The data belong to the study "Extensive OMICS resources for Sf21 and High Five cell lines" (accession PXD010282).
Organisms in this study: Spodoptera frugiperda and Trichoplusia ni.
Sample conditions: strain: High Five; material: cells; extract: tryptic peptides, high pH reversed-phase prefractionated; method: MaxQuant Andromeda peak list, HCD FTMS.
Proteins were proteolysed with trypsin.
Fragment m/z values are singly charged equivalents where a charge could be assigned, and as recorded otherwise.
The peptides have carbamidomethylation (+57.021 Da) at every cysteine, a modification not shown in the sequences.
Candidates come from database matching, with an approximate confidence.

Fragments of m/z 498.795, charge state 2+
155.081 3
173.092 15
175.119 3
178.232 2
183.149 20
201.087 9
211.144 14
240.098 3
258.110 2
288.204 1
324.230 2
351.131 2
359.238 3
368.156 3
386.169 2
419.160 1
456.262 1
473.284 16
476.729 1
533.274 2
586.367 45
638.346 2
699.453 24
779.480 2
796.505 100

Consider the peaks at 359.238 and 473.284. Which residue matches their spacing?
The difference is 114.046, which corresponds to asparagine (N), residue mass 114.043.

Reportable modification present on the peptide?
No reportable modification.

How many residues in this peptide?
It has 9 residues.

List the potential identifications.
AEPLLNALR, 99%

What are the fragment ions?
m/z 173.092: a2
m/z 175.119: y1
m/z 183.149: internal-PL-CO
m/z 201.087: b2
m/z 211.144: internal-PL
m/z 288.204: y2
m/z 324.230: internal-PLL
m/z 359.238: y3
m/z 456.262: y4-NH3
m/z 473.284: y4
m/z 586.367: y5
m/z 638.346: b6
m/z 699.453: y6
m/z 779.480: y7-NH3
m/z 796.505: y7

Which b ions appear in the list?
b2 and b6.

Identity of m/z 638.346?
At m/z 638.346: b6, corresponding to the first 6 residues (AEPLLN), charge 1+.